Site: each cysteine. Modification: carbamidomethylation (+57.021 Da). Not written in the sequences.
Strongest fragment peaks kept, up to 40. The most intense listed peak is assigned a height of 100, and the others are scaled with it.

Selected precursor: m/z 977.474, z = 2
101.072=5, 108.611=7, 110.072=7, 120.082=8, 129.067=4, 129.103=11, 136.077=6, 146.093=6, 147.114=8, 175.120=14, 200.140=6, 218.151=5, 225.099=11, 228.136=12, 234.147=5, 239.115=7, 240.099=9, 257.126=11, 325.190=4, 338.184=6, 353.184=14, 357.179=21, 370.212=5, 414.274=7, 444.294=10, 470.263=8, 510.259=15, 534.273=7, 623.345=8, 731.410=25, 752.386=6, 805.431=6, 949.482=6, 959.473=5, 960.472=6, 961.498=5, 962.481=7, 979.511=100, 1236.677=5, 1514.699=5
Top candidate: QQLATTNDYNGTINCLK
ID confidence: 90%
Could also be: none found
PTMs: only the fixed ones
Formula: C81H132N24O30S
Calculated monoisotopic mass: 1952.9262 Da
Backbone bonds with an ion: 5 of 16
Measured neutral mass: 1952.933 Da
Stretches of unproven order: A4-N10, G11-I13, N14-L16
Peak labels: 101.072 [a1] | 129.103 [y1-H2O] | 136.077 [immonium Y] | 147.114 [y1] | 239.115 [b2-H2O] | 240.099 [b2-NH3] | 257.126 [b2] | 353.184 [b3-NH3] | 370.212 [b3] | 534.273 [y4] | 805.431 [y7]

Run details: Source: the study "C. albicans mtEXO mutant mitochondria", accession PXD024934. Biological source: Candida albicans. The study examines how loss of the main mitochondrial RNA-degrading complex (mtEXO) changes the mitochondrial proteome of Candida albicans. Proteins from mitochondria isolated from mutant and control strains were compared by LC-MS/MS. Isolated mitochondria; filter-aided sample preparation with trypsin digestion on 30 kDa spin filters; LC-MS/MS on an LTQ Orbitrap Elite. Experimental condition: material: isolated mitochondria; extract: FASP trypsin digest. Proteolysis: trypsin. Recorded with HCD fragmentation (instrument: LTQ Orbitrap Elite).